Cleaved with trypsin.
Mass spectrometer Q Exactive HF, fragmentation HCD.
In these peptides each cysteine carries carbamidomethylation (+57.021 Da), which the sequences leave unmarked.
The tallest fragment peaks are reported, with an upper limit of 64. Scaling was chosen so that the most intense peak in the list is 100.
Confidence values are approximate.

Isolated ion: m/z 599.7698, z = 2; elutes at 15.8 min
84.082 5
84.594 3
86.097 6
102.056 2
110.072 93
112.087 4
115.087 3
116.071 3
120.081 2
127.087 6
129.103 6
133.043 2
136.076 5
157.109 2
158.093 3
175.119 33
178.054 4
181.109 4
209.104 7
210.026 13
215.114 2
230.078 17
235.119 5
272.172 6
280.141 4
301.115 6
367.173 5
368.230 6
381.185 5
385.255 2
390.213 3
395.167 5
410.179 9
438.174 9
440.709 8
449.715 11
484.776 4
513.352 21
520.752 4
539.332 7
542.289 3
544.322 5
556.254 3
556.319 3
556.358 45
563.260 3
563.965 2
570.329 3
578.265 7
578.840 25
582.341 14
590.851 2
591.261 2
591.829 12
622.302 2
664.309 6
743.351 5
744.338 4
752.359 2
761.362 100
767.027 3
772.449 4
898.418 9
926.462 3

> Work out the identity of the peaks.
175.119 [y1], 563.260 [y4], 664.309 [y5], 761.362 [y6], 381.185 [y6++], 898.418 [y7], 449.715 [y7++], 520.752 [y9++], 230.078 [b2], 301.115 [b3], 438.174 [b4], 157.109 [y1-H2O], 158.093 [y1-NH3], 743.351 [y6-H2O], 744.338 [y6-NH3], 440.709 [y7-H2O++], 410.179 [a4], 591.261 [p-NH3++], 181.109 [int. AH-CO], 209.104 [int. AH], 235.119 [int. HP], 280.141 [int. AAH], 86.097 [imm. L/I], 110.072 [imm. H], 112.087 [imm. R-NH3], 133.043 [imm. C(cam)]

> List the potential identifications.
1. (carb)-DAAHPTLCDR | 0.85